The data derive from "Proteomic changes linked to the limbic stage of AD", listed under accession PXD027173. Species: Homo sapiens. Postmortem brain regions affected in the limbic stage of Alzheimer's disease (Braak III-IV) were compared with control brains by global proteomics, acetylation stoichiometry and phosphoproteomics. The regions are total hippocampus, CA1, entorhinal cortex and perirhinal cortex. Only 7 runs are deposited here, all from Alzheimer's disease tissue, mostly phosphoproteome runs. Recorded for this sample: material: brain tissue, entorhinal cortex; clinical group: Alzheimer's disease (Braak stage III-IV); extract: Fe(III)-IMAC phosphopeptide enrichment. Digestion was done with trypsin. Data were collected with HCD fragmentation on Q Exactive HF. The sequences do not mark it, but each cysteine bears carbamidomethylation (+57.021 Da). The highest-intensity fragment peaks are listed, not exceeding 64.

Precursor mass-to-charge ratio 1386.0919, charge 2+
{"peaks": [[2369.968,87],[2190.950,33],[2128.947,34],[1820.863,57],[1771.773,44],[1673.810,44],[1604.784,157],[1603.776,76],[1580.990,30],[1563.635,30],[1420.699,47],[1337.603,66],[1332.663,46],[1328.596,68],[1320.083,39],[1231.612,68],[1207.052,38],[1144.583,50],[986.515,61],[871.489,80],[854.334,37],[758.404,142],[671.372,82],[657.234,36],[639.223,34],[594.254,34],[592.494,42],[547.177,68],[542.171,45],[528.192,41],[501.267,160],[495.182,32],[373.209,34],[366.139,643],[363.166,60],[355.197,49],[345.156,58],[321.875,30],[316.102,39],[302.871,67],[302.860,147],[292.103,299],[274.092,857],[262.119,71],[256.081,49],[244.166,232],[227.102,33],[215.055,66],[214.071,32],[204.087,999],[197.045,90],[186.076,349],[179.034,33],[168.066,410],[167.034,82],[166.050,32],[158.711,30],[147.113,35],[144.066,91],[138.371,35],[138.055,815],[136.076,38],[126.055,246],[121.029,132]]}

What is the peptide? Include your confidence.
* NFTFNDDFS(+79.97)PSSTSSADLSGLGAEPK	good, 95%

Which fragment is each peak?
147.113: y1, 244.166: y2, 373.209: y3, 501.267: y5, 671.372: y7, 758.404: y8, 871.489: y9, 986.515: y10, 1144.583: y12, 1231.612: y13, 1332.663: y14, 1603.776: y17, 262.119: b2, 363.166: b3, 854.334: b7, 355.197: y3-H2O, 345.156: b3-H2O

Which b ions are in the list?
b2, b3 and b7.

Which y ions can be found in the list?
y1, y2, y3, y5, y7, y8, y9, y10, y12, y13, y14 and y17.

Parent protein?
Neurabin-1 (PPP1R9A, Q9ULJ8), residues 920 to 945.